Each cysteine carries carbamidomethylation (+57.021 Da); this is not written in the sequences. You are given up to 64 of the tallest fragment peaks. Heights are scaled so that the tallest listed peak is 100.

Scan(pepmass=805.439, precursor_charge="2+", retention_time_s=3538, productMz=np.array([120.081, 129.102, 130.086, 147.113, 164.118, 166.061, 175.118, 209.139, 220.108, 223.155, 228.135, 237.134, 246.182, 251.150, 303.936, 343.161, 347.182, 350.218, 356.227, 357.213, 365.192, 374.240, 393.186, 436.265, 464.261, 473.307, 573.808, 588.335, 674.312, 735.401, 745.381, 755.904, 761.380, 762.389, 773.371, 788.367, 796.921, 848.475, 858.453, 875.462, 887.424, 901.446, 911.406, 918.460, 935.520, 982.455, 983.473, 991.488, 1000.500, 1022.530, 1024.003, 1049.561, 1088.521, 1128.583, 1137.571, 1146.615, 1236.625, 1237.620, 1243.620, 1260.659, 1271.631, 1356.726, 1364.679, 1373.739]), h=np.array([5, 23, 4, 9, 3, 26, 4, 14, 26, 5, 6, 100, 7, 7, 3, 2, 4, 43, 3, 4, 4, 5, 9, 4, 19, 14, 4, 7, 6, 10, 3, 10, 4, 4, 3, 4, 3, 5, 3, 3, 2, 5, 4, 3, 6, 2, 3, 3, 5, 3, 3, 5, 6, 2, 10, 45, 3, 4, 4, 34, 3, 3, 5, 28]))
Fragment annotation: 147.113 y1+ +K; 246.182 y2+ +V; 374.240 y3+ +Q; 473.307 y4+ +V; 588.335 y5+ +D; 735.401 y6+ +F; 935.520 y8+ +SL; 1049.561 y9+ +N; 1146.615 y10+ +P; 573.808 y10++; 1260.659 y11+ +N; 1373.739 y12+ +I; 755.904 y13++ +H; 237.134 b2+ +VH; 350.218 b3+ +I; 464.261 b4+ +N; 762.389 b7+ +PNS; 875.462 b8+ +L; 1022.530 b9+ +F; 1137.571 b10+ +D; 1236.625 b11+ +V; 1364.679 b12+ +Q; 129.102 y1-H2O+; 130.086 y1-NH3+; 356.227 y3-H2O+; 357.213 y3-NH3+; 1243.620 y11-NH3+; 1356.726 y12-NH3+; 858.453 b8-NH3+; 209.139 a2+; 436.265 a4+; 796.921 precursor-NH3++; 223.155 internal HI-CO; 228.135 internal IN; 251.150 internal HI; 343.161 internal DVQ; 365.192 internal HIN; 674.312 internal PNSLFD; 120.081 F immonium; 1237.620 b11+ isotope
Possible identities: {"VHINPNSLFDVQVK": 0.99}
Mods: none; Chemical formula: C73H116N20O21; Intensity explained: 78%; Backbone bonds with an ion: 13 of 13; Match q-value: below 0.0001; Measured neutral mass: 1608.863 Da; Residues the ladder does not order: none

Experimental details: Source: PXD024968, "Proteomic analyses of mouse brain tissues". Species of origin: Mus musculus. Peptides were produced with trypsin as the protease. Spectra were recorded on Q Exactive HF using HCD fragmentation.